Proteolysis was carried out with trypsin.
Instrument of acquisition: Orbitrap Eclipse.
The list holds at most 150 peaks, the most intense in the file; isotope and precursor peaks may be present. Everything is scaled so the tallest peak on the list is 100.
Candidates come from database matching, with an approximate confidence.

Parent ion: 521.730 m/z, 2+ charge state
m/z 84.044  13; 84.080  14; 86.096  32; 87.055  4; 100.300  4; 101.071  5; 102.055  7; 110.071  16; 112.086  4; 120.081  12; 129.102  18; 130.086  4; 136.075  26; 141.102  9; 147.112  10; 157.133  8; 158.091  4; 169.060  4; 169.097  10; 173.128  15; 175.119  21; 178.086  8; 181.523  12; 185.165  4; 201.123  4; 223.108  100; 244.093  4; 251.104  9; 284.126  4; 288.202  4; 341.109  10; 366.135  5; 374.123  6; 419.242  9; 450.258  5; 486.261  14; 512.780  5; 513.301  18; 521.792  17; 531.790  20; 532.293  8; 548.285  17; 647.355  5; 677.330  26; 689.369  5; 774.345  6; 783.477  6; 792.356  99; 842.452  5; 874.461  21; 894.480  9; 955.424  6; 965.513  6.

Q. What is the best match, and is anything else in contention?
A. SYDEEMIR, probability 99%

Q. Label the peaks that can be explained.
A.
175.119,y1
288.202,y2
419.242,y3
548.285,y4
677.330,y5
792.356,y6
955.424,y7
251.104,b2
366.135,b3
158.091,y1-NH3
774.345,y6-H2O
223.108,a2
374.123,internal-DEE
84.044,immonium E-H2O
86.096,immonium L/I
102.055,immonium E
112.086,immonium R-NH3
136.075,immonium Y

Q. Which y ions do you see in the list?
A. y1, y2, y3, y4, y5, y6 and y7.

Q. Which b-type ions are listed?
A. b2 and b3.